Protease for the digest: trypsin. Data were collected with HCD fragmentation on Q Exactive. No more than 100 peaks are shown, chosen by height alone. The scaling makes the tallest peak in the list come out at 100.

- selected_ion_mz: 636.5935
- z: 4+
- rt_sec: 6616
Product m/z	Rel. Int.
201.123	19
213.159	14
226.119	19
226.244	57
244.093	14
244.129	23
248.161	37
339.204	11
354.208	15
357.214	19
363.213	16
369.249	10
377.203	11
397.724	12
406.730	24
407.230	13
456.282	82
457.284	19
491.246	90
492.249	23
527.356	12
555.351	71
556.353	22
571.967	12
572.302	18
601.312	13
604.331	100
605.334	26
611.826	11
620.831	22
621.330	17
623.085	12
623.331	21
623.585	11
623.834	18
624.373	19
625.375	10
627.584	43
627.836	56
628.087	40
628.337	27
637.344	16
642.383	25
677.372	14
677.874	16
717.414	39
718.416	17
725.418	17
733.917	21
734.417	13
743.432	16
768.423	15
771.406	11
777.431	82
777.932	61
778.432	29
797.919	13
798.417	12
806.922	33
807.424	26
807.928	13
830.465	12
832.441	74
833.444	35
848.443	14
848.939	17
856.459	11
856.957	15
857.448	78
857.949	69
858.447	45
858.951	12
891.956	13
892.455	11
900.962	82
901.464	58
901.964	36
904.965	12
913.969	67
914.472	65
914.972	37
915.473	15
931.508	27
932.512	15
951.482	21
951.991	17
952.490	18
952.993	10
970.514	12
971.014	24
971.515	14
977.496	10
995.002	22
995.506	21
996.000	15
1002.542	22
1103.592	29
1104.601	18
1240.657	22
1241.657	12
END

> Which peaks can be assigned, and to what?
mz,ion
248.161,y2
377.203,y3
491.246,y4
604.331,y5
717.414,y6
832.441,y7
931.508,y8
1002.542,y9
1103.592,y10
1240.657,y11
620.831,y11++
677.372,y12++
733.917,y13++
777.431,y14++
857.448,y15++
571.967,y15+++
900.962,y16++
951.482,y17++
995.002,y18++
244.129,b2
357.214,b3
456.282,b4
555.351,b5
642.383,b6
743.432,b7
830.465,b8
771.406,b14++
806.922,b15++
856.459,b16++
913.969,b17++
970.514,b18++
611.826,y11-H2O++
768.423,y14-H2O++
848.443,y15-H2O++
848.939,y15-NH3++
891.956,y16-H2O++
226.119,b2-H2O
339.204,b3-H2O
624.373,b6-H2O
725.418,b7-H2O
363.213,b7-H2O++
406.730,b8-H2O++
797.919,b15-H2O++
904.965,b17-H2O++
527.356,a5
201.123,SL internal
213.159,LV internal
244.093,NE internal
407.230,b8-H2O++ M+1
457.284,b4 M+1
492.249,y4 M+1
556.353,b5 M+1
572.302,y15+++ M+1
605.334,y5 M+1
621.330,y11++ M+1
625.375,b6-H2O M+1
677.874,y12++ M+1
718.416,y6 M+1
734.417,y13++ M+1
777.932,y14++ M+1
778.432,y14++ M+2
798.417,b15-H2O++ M+1
807.424,b15++ M+1
807.928,b15++ M+2
833.444,y7 M+1
856.957,b16++ M+1
857.949,y15++ M+1
858.447,y15++ M+2
858.951,y15++ M+3
892.455,y16-H2O++ M+1
901.464,y16++ M+1
901.964,y16++ M+2
914.472,b17++ M+1
914.972,b17++ M+2
915.473,b17++ M+3
932.512,y8 M+1
951.991,y17++ M+1
952.490,y17++ M+2
952.993,y17++ M+3
971.014,b18++ M+1
971.515,b18++ M+2
995.506,y18++ M+1
996.000,y18++ M+2
1104.601,y10 M+1
1241.657,y11 M+1

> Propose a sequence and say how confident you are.
DKLVVSTSC(cam)SLLHTAVDLINETK
Match confidence: 99%

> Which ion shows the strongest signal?
The ion y5 gives the peak at m/z 604.331; it corresponds to the last 5 residues (INETK), charge 1+.

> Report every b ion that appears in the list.
b2, b3, b4, b5, b6, b7, b8, b14, b15, b16, b17 and b18.

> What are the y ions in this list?
y2, y3, y4, y5, y6, y7, y8, y9, y10, y11, y12, y13, y14, y15, y16, y17 and y18.